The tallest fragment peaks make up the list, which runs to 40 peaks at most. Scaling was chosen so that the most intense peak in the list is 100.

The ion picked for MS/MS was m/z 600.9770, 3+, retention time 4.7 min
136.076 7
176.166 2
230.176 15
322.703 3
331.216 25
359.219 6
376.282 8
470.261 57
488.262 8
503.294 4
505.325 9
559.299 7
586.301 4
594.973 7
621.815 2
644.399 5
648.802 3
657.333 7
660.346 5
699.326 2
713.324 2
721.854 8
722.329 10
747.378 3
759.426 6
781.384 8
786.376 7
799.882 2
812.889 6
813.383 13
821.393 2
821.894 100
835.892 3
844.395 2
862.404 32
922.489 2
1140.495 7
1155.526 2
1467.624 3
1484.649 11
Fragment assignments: 470.261 y5²⁺, 862.404 b6, 331.216 y3²⁺, 505.325 y2, 376.282 y1, 721.854 y10²⁺, 488.262 b2, 1140.495 b8, 136.076 Y immonium, 657.333 y9²⁺, 559.299 b3, 594.973 p-H2O³⁺, 759.426 y4-NH3, 359.219 b1, 660.346 b4, 644.399 y3-NH3, 648.802 b9²⁺, 322.703 y3-NH3²⁺, 747.378 b5, 621.815 y8²⁺, 922.489 y5-NH3, 844.395 b6-H2O, 713.324 b10²⁺
First choice: [TMT6plex]-EEATSDYDREK[TMT6plex]
Confidence: firm, 99%
Chemical formula: C70[13C]8H123N17[15N]2O29
Explained intensity: 54%
From protein: Chaperonin GroEL (groEL, P0A6F7)
Taxon: Escherichia coli
Precursor neutral mass: 1799.909 Da
Termini: one end was not made by the enzyme
Order not fixed by the main ion series: Y7-D8

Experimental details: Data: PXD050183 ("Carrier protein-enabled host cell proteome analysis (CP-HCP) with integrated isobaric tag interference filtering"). organism=Escherichia coli. Sample details: strain: DH5-alpha; material: cell lysate digest; medium: LB broth. The protein sample was treated with trypsin for digestion. How were the spectra acquired? On Orbitrap Fusion, using HCD.